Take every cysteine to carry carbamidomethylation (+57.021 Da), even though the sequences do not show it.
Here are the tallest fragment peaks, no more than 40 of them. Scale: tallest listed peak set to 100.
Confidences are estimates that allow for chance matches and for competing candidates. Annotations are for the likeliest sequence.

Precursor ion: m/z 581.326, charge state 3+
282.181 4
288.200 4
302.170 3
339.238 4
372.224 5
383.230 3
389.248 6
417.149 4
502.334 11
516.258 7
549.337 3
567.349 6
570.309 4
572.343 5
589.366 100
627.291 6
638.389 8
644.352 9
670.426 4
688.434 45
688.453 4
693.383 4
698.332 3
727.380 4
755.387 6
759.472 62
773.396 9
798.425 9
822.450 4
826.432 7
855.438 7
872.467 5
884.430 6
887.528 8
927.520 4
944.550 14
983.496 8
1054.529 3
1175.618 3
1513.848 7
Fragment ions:
  288.200 y2
  389.248 y3
  502.334 y4
  589.366 y5
  688.434 y6
  759.472 y7
  887.528 y8
  944.550 y9
  1175.618 y11
  693.383 y13^2
  1513.848 y14
  567.349 b5
  638.389 b6
  855.438 b8
  983.496 b9
  1054.529 b10
  372.224 y3-NH3
  572.343 y5-NH3
  670.426 y6-H2O
  927.520 y9-NH3
  549.337 b5-H2O
  282.181 internal-PLA
  302.170 internal-SIT
  339.238 internal-KPL
  627.291 internal-PLACGQ
Peptide matches:
  VEKPLACGQAVSITIR	very high
Modifications: only the fixed ones | Bond coverage: 12 of 15 | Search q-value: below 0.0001 | Precursor neutral mass: 1740.956 Da

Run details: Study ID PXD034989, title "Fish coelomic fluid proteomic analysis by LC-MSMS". The proteins had been digested by trypsin. Instrument of acquisition: timsTOF Pro.